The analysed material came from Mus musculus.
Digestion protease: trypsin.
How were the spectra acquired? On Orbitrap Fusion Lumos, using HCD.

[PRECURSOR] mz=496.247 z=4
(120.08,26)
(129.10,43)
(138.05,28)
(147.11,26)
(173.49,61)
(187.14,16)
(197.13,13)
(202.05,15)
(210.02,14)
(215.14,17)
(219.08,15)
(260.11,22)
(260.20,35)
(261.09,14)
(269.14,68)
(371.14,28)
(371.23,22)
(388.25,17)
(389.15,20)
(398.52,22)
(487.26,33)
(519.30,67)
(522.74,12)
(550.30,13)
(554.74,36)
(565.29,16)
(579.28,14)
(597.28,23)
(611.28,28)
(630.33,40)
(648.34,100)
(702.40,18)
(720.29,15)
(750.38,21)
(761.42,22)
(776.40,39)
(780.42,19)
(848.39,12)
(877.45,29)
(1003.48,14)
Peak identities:
129.10  y1-H2O
147.11  y1
219.08  b2
260.20  y2
371.14  EMQ-H2O internal
371.23  y3-NH3
388.25  y3
389.15  EMQ internal
487.26  MEIL internal
519.30  y4
554.74  b9++
611.28  b10++
630.33  y5-H2O
648.34  y5
720.29  b6
761.42  y6
848.39  b7
Peptide call: AM[+15.9949]KDEEKMEILEMQLK
ID confidence: confident, 99%
Mods: oxidation on M2
Chemical formula: C83H144N20O29S3
Backbone bonds with an ion: 10 of 15
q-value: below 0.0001
Source protein: Tropomyosin alpha-4 chain (Tpm4, Q6IRU2)
Position in protein: 98-113
Taxon: Mus musculus
Measured neutral mass: 1980.959 Da
Order taken from the database: A1-M2, K3-E6, M8-E9